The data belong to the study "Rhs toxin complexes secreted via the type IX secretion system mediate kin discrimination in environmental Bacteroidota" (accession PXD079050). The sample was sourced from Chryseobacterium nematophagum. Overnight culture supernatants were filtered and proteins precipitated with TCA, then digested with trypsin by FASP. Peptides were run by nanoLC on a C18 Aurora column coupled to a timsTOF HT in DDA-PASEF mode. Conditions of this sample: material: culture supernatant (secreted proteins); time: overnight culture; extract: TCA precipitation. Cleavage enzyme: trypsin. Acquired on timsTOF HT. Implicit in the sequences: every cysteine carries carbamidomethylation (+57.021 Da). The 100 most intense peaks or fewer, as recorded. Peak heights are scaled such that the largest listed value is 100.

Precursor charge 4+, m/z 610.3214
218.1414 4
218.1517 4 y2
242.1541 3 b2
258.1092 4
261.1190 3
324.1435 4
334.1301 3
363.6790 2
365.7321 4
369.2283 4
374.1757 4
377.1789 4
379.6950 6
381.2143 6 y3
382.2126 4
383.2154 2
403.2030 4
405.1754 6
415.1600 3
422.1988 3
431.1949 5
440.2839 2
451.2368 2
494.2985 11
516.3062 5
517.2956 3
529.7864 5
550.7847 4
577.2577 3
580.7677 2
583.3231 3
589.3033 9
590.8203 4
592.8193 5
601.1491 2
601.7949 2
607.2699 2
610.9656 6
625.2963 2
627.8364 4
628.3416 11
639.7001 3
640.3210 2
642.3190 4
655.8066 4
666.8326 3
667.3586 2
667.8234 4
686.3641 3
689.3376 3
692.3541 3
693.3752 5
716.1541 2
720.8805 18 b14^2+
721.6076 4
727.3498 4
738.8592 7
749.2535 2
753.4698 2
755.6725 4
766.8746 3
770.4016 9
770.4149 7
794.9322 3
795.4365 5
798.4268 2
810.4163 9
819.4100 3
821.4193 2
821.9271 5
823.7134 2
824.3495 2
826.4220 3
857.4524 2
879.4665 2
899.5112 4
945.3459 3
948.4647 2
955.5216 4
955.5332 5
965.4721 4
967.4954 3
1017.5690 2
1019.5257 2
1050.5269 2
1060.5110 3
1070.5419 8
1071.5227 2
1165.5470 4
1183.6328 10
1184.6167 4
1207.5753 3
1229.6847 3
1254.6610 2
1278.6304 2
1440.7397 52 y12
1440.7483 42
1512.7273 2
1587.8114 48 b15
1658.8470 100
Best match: QLLTVANSNGSINKM(ox)ELLDYAK
Est. probability: 0.90
Mods: oxidation on M15; Chemical formula: C105H176N28O36S; Explained intensity: 21%; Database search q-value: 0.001; Protein: Uncharacterized protein (D1632_10240, A0A3M7LB22); Observed mass: 2437.256 Da; Residues the ladder does not order: Q1-L2, L3-G10, S11-K14, E16-D19, A21-K22
Another precursor seems to contribute: AVAFGEALDGKFEIYAK/3 at m/z 610.32, with y4 494.30, y8 955.52, y10 1183.63, y15 1658.85